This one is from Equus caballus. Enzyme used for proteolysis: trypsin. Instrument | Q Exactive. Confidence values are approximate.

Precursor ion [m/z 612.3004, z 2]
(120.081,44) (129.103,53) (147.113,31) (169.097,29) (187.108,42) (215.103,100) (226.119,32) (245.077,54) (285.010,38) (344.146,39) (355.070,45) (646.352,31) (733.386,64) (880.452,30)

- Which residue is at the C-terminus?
  K (lysine).

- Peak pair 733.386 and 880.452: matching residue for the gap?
  The gap is 147.066, which matches phenylalanine (F), residue mass 147.068.

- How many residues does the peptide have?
  11 residues long.

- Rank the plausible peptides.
  VDEFSGANKEK
Posterior probability: 99%
Close rivals: n/a

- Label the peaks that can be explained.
  - 215.103: b2
- 733.386: y7
- 245.077: internal-DE
- 129.103: y1-H2O
- 120.081: immonium F
- 187.108: a2
- 344.146: b3
- 147.113: y1
- 646.352: y6
- 880.452: y8

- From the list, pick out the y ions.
  y1, y6, y7 and y8.

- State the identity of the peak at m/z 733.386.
  The peak at m/z 733.386 comes from y7, that is, the last 7 residues (SGANKEK), charge 1+.